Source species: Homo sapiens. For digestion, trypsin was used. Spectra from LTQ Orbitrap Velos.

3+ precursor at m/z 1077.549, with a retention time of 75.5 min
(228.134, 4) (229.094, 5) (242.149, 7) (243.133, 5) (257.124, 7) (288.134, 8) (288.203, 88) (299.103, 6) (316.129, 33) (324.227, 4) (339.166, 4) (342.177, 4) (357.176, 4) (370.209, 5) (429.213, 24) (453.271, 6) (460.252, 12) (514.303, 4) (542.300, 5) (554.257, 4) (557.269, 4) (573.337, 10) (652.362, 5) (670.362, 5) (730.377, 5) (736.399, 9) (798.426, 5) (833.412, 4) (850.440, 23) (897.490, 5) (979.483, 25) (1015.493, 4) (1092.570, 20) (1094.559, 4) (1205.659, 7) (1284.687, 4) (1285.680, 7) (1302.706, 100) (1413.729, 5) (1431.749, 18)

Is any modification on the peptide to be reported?
No.

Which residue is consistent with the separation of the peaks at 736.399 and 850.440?
The observed gap, 114.041, agrees with the residue mass of asparagine (N), 114.043.

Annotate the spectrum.
| m/z | ion |
|---|---|
| 288.20 | y2+ |
| 460.25 | y4+ |
| 573.34 | y5+ |
| 736.40 | y6+ |
| 850.44 | y7+ |
| 979.48 | y8+ |
| 1092.57 | y9+ |
| 1205.66 | y10+ |
| 1302.71 | y11+ |
| 1431.75 | y12+ |
| 316.13 | b2+ |
| 429.21 | b3+ |
| 542.30 | b4+ |
| 670.36 | b5+ |
| 798.43 | b6+ |
| 897.49 | b7+ |
| 833.41 | y7-NH3+ |
| 1284.69 | y11-H2O+ |
| 1285.68 | y11-NH3+ |
| 1413.73 | y12-H2O+ |
| 1094.56 | b9-H2O+ |
| 288.13 | a2+ |
| 514.30 | a4+ |
| 228.13 | int(QV) |
| 229.09 | int(NN) |
| 242.15 | int(LQ) |
| 243.13 | int(EL) |
| 257.12 | int(QQ) |
| 324.23 | int(PLL) |
| 339.17 | int(NLE-H2O) |
| 342.18 | int(QVN) |
| 357.18 | int(NLE) |
| 370.21 | int(LQQ) |
| 453.27 | int(LEPL) |
| 730.38 | int(PLLENY) |

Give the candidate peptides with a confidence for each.
WELLQQVNTSTGTNNLEPLLENYIGDLR
Confidence in the match: near certain, 99%
Also possible: none

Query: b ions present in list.
b2, b3, b4, b5, b6 and b7.